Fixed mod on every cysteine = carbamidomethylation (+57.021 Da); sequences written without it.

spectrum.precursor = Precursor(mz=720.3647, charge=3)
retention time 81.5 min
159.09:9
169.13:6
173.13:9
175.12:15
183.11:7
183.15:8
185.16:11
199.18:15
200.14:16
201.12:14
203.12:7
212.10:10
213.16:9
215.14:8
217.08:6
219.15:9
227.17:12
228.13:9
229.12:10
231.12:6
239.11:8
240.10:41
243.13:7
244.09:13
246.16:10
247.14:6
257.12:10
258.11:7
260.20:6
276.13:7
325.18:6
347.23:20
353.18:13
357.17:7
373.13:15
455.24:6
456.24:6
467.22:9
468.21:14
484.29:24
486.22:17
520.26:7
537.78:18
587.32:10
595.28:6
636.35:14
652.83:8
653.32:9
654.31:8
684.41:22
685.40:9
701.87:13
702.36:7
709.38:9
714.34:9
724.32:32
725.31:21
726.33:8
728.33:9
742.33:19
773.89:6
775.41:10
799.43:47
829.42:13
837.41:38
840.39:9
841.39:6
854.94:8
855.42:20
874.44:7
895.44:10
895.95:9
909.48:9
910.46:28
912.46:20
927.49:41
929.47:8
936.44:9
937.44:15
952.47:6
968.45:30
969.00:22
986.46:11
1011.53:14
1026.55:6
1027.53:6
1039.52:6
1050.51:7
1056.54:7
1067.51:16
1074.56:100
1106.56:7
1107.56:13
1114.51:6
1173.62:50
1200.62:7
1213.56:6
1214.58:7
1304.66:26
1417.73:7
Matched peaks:
1074.56,y9
1173.62,y10
799.43,y7
927.49,y8
240.10,b2-NH3
837.41,b7-H2O
724.32,b6-H2O
968.45,b8-H2O
910.46,y8-NH3
1304.66,y11
484.29,y4
684.41,y6
725.31,b6-NH3
347.23,y3
855.42,b7
742.33,b6
537.78,y9++
486.22,int(LDQE)
1067.51,b9-H2O
373.13,int(DQE)
468.21,b4-NH3
201.12,int(SL)
244.09,int(DQ)
829.42,y14-NH3++
353.18,b3-NH3
986.46,b8
257.12,b2
895.44,y15++
229.12,int(LD)
587.32,y10++
709.38,y12++
467.22,b4-H2O
219.15,int(VF-CO)
714.34,a6
173.13,int(SL-CO)
909.48,y8-H2O
239.11,b2-H2O
652.83,y11++
215.14,int(EL-CO)
1056.54,y9-H2O
357.17,int(QLD)
1214.58,b10-H2O
258.11,int(QE)
243.13,int(EL)
276.13,int(FQ)
183.11,int(SL-H2O)
203.12,int(MV-CO)
260.20,y2
247.14,int(VF)
595.28,b5-H2O
231.12,int(MV)
773.89,y13++
455.24,y8-H2O++
Peptide candidates:
1) QQLDQELMVFQDSLHSLK [almost certain]
Mods: none
Calculated mass: 2158.0729 Da
Mass error: -0.3 ppm
Share of listed intensity explained: 67%
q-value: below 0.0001
Protein's organism: Nasonia vitripennis

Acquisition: Species: Nasonia vitripennis. Enzyme used for proteolysis: trypsin. Run on Q Exactive HF.